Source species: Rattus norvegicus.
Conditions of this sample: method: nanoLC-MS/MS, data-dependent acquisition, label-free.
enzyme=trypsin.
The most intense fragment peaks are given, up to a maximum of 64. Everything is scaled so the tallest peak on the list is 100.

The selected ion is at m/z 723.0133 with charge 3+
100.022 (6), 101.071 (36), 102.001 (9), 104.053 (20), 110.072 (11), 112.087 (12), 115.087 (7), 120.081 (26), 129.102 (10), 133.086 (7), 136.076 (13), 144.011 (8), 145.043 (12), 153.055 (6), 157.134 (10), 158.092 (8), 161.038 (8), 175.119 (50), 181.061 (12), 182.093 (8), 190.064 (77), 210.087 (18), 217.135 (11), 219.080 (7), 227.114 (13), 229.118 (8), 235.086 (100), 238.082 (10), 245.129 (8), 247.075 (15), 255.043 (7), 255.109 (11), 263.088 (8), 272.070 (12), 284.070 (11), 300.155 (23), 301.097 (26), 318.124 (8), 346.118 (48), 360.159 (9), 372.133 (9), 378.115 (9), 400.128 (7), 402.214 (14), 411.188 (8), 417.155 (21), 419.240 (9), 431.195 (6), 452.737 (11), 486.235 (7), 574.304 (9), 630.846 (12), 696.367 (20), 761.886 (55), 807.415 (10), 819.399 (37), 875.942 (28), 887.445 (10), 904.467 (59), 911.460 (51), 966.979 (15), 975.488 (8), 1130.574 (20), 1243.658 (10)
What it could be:
- [Carbamidomethyl]-C[Carbamidomethyl]QALDMMISRPPGFSPFR	0.70
Observed mass: 2166.018 Da
Assigned peaks:
Q immonium	101.071
M immonium	104.053
R-NH3 immonium	112.087
F immonium	120.081
y1-NH3	158.092
y1	175.119
a1	190.064
int(DM-CO)	219.080
int(LD)	229.118
y4-NH3(2+)	245.129
int(DM)	247.075
int(MM)	263.088
int(ALD)	300.155
a2	318.124
b2	346.118
int(LDM)	360.159
int(DMM)	378.115
b3-NH3	400.128
y3-NH3	402.214
b3	417.155
y3	419.240
int(ALDM)	431.195
y8(2+)	452.737
int(PPGFS)	486.235
y10(2+)	574.304
y11(2+)	630.846
y12(2+)	696.367
y13(2+)	761.886
y7	807.415
y14(2+)	819.399
y15(2+)	875.942
y8-NH3	887.445
y8	904.467
y16(2+)	911.460
y17-NH3(2+)	966.979
y17(2+)	975.488
y10-NH3	1130.574
y11-NH3	1243.658